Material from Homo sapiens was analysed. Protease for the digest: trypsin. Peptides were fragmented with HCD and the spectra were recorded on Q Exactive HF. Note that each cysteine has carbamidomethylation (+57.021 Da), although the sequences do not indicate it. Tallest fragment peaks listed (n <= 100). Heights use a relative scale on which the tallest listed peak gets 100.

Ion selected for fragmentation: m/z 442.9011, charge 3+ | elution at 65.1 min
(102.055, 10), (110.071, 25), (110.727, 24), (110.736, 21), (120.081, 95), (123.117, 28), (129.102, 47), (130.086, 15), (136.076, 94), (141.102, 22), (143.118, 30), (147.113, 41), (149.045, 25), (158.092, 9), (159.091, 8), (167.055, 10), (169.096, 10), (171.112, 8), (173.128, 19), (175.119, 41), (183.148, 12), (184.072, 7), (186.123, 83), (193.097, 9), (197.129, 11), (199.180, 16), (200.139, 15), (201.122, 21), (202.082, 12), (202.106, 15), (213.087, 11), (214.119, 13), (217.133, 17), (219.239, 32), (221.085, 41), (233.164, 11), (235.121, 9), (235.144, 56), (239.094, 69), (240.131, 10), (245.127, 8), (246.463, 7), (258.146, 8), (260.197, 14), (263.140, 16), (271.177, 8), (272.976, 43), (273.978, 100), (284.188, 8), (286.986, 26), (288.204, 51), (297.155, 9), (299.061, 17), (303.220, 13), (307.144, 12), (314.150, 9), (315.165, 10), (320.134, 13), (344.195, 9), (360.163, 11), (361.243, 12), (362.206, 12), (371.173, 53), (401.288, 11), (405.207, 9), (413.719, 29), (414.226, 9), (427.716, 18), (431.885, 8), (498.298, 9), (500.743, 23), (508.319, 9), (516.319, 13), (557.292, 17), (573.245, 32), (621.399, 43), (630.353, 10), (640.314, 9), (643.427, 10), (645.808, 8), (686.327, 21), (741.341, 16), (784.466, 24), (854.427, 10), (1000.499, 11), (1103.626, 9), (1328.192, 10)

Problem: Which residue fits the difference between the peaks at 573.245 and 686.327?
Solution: The residue mass of leucine or isoleucine (L/I) is 113.084, which matches the gap of 113.082.

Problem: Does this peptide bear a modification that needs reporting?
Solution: No modification to report.

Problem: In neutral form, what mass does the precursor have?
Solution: 1325.681 Da, where the mass equals 3 times (m/z − 1.00728).

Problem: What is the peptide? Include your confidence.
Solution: {"NVLSNLLHECK": "99%"}

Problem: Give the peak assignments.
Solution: a2 186.123, y1-H2O 129.102, y1 147.113, y4 573.245, imm H 110.071, y8++ 500.743, y5 686.327, y9++ 557.292, y1-NH3 130.086, b2 214.119, y2 307.144, y8 1000.499, imm E 102.055

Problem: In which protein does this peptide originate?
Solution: Tumor necrosis factor alpha-induced protein 8-like protein 3 (TNFAIP8L3, Q5GJ75), residues 220 to 230.

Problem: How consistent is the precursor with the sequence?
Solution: Theoretical m/z 442.8993; mass error +4.0 ppm.

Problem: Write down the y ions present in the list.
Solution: y1, y2, y4, y5, y8 and y9.

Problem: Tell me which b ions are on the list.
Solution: b2.